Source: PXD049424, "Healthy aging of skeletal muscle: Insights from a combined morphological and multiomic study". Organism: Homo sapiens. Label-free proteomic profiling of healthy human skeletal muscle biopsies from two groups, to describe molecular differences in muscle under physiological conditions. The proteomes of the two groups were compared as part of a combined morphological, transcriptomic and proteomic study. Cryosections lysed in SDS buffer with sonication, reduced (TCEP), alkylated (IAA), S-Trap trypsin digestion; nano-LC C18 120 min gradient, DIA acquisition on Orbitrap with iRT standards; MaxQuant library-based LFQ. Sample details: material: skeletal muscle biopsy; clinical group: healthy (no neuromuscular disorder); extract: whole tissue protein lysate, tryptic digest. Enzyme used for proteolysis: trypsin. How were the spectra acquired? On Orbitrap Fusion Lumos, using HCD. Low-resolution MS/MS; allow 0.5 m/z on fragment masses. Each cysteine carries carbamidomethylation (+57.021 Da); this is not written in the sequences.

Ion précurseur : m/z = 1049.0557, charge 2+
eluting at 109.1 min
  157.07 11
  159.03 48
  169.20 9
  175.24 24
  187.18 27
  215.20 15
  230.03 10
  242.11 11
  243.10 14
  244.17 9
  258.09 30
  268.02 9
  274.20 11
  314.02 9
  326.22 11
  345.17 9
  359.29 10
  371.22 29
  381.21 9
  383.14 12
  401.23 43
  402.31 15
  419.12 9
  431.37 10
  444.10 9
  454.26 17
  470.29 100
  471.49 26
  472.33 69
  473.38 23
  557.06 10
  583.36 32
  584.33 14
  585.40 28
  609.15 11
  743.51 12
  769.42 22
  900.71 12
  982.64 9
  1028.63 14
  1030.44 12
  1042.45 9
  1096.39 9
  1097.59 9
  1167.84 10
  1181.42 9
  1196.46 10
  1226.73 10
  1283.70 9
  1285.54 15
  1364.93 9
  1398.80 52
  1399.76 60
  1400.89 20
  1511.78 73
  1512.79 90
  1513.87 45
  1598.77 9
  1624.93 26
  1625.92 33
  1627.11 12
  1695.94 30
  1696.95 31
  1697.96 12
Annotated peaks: -
Top hit: unassigned